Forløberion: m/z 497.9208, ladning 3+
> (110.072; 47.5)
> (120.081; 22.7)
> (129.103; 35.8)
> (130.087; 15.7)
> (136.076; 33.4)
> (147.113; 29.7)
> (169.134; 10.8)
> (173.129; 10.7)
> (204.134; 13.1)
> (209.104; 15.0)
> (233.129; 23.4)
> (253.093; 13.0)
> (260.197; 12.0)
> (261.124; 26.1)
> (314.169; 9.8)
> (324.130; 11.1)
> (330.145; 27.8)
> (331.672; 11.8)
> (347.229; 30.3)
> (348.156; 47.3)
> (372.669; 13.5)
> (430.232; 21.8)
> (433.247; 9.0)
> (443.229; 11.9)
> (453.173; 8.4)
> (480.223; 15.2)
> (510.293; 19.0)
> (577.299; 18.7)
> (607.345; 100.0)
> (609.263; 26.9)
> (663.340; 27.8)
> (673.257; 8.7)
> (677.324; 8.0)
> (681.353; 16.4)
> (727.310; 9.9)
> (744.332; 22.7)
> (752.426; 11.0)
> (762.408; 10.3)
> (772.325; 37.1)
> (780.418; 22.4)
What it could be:
1) GVAHDEYIPYSIK, almost certain, 99%
Modified residues: none
Molecular formula: C69H102N16O21
Precursor mass error: +0.0 ppm
Cleavages seen: 8 of 12
Source protein: Malectin-B (LOC118266598, A0A2H1X361)
Residues: 141-153
Organism: Spodoptera frugiperda
Observed mass: 1490.741 Da
Order not fixed by the main ion series: G1-D5
Marked peaks: y1 +K = 147.113; y2 +I = 260.197; y3 +S = 347.229; y4 +Y = 510.293; y5 +P = 607.345; b5 = 480.223; b6 +E = 609.263; b7 +Y = 772.325; y1-NH3 = 130.087; y7-H2O^2 = 433.247; a2 = 129.103; a7 = 744.332; int(AH) = 209.104; int(PY-CO) = 233.129; int(HD) = 253.093; int(PY) = 261.124; int(AHD) = 324.130; int(PYS-H2O) = 330.145; int(PYS) = 348.156; int(AHDE) = 453.173; Imm-H = 110.072; Imm-Y = 136.076

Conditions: Species in the dataset: Spodoptera frugiperda and Trichoplusia ni. Sample details: strain: Sf21; material: cells; extract: tryptic peptides, high pH reversed-phase prefractionated; method: MaxQuant Andromeda peak list, HCD FTMS. The digesting enzyme was trypsin. These are deconvoluted peaks, so an ion of higher charge, the precursor included, can appear at its 1+ m/z.